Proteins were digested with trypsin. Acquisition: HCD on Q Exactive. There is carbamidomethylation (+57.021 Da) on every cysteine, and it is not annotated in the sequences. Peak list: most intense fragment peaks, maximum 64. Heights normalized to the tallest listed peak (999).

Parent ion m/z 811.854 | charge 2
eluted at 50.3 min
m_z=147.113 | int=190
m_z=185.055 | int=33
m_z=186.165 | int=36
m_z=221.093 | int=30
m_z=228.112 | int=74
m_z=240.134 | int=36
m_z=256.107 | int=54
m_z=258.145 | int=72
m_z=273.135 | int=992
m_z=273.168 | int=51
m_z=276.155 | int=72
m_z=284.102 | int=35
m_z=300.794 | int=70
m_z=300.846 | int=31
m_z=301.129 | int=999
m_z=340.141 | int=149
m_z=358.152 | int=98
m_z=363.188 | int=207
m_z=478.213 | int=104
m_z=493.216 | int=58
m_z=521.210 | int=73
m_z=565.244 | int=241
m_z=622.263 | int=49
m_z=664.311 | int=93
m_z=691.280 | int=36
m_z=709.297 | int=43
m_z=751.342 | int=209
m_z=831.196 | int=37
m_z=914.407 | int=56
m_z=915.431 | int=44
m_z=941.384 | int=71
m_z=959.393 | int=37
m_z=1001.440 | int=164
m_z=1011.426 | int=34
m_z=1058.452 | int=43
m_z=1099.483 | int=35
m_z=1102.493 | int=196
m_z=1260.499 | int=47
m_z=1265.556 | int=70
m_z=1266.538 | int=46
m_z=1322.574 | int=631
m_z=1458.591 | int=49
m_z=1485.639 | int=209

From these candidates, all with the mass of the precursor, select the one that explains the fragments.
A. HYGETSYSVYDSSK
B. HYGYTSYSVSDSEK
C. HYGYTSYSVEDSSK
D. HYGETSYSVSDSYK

Answer: B (HYGYTSYSVSDSEK). b and y ions matched in the spectrum: 6 for A, 21 for B, 17 for C and 6 for D.

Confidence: confident, 99%
Fragment assignments: 147.11 y1, 221.09 YG internal, 258.15 y2-H2O, 273.14 a2, 276.16 y2, 301.13 b2, 340.14 b3-H2O, 358.15 b3, 363.19 y3, 478.21 y4, 493.22 a4, 521.21 b4, 565.24 y5, 622.26 b5, 664.31 y6, 691.28 b6-H2O, 709.30 b6, 751.34 y7, 914.41 y8, 941.38 b8-H2O, 959.39 b8, 1001.44 y9, 1058.45 b9, 1102.49 y10, 1260.50 b11, 1265.56 y11, 1322.57 y12, 1458.59 b13-H2O, 1485.64 y13